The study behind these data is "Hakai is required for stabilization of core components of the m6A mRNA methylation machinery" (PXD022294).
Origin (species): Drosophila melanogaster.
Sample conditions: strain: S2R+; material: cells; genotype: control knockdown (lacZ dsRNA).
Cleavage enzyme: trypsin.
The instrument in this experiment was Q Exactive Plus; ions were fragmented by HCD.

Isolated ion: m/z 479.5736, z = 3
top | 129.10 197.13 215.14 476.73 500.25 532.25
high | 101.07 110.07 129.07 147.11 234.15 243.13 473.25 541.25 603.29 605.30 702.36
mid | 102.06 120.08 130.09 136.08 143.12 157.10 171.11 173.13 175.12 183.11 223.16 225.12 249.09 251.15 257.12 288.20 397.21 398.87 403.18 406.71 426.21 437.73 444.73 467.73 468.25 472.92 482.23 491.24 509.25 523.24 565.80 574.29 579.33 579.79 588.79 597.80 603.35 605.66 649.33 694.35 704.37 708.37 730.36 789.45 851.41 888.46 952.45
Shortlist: {"EIIETM(ox)VHAYSK": "confident"}
PTMs: oxidation on M6
Calculated monoisotopic mass: 1435.7017 Da
Precursor error: -1.9 ppm
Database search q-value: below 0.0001
Protein: Protein argonaute-1 (AGO1, Q32KD4)
Organism: Drosophila melanogaster
Ions assigned: 102.06 [a1], 110.07 [immonium H], 129.10 [y1-H2O], 130.09 [y1-NH3], 136.08 [immonium Y], 147.11 [y1], 215.14 [a2], 225.12 [b2-H2O], 234.15 [y2], 243.13 [b2], 249.09 [internal TM(ox)], 397.21 [y3], 398.87 [y10+++], 426.21 [y7++], 444.73 [y8-CH4SO++], 467.73 [y8-H2O++], 468.25 [y4], 476.73 [y8++], 509.25 [y9-CH4SO++], 532.25 [y9-H2O++], 541.25 [y9++], 565.80 [y10-CH4SO++], 588.79 [y10-H2O++], 597.80 [y10++], 605.30 [y5], 704.37 [y6], 851.41 [y7], 888.46 [y8-CH4SO], 952.45 [y8]